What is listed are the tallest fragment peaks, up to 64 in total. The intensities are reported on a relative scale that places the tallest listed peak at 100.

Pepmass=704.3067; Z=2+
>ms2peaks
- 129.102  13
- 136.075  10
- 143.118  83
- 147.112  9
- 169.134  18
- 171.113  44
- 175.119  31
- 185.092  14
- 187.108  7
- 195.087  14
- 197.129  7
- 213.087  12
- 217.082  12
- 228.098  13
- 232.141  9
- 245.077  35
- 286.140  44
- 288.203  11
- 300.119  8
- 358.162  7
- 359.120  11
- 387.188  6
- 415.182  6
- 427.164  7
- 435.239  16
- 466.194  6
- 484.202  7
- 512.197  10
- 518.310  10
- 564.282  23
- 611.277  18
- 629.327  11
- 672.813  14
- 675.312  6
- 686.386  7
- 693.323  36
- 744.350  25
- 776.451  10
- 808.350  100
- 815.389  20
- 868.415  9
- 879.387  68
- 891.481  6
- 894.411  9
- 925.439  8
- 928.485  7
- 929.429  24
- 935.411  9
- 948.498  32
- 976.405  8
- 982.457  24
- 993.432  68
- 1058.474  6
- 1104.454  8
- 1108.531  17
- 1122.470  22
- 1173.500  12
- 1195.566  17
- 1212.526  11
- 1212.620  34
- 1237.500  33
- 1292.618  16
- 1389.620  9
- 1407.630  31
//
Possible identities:
1) GLDENADEEM[Oxidation]LR [0.99]
Mods: oxidation on M10
Chemical formula: C55H90N16O25S
Calculated monoisotopic mass: 1406.5984 Da
Error: +0.3 ppm
Matched intensity: 64%
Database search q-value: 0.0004
Neutral mass: 1406.599 Da
Labelled peaks:
- 143.118: a2
- 171.113: b2
- 175.119: y1
- 217.082: int. DE-CO
- 245.077: int. DE
- 286.140: b3
- 288.203: y2
- 358.162: int. LDE
- 359.120: int. DEN
- 387.188: a4
- 415.182: b4
- 435.239: y3
- 512.197: b5-NH3
- 564.282: y4
- 629.327: y5-CH4SO
- 675.312: y5-H2O
- 693.323: y5
- 744.350: y6-CH4SO
- 808.350: y6
- 815.389: y7-CH4SO
- 879.387: y7
- 929.429: y8-CH4SO
- 976.405: y8-NH3
- 993.432: y8
- 1058.474: y9-CH4SO
- 1104.454: y9-H2O
- 1122.470: y9
- 1173.500: y10-CH4SO
- 1237.500: y10

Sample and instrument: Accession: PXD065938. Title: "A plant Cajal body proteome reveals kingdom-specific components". The sample was sourced from Nicotiana benthamiana. The enzyme used for digestion was trypsin. Processing: isotope clusters collapsed and converted to charge 1; other peaks left as measured.